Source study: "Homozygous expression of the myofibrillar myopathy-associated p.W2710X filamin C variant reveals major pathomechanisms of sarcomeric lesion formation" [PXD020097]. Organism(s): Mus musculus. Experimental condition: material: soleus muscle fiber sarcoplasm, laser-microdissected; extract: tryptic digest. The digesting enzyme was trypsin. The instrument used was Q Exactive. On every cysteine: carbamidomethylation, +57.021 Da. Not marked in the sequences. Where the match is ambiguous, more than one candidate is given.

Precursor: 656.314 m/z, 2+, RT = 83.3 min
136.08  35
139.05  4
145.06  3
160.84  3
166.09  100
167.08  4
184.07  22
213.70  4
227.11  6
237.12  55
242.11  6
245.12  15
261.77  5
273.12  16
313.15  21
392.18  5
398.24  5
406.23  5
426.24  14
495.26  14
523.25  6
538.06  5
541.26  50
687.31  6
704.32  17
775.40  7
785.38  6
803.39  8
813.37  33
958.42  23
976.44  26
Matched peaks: 166.09 [y1 +F]; 237.12 [y2 +A]; 145.06 [b2 +GS]; 273.12 [b4 +GA]; 813.37 [b10]; 976.44 [b11 +Y]; 184.07 [b3-H2O]; 958.42 [b11-H2O]; 245.12 [a4]; 785.38 [a10]; 242.11 [internal PSG]; 313.15 [internal SGAP]; 392.18 [internal LDY]; 426.24 [internal PSGAL]; 541.26 [internal PSGALD]; 136.08 [Imm-Y]
Shortlist:
  GSGAPSGALDYVAF (prob. 0.90)
Modifications: none
Monoisotopic mass: 1310.6143 Da
Matched intensity: 81%
Backbone bonds with an ion: 6 of 13
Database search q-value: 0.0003
From protein: Alpha-actinin-3 (Actn3, O88990)
Location: 877-890
Species: Mus musculus
Observed mass: 1310.613 Da
Cleavage: one end was not made by the enzyme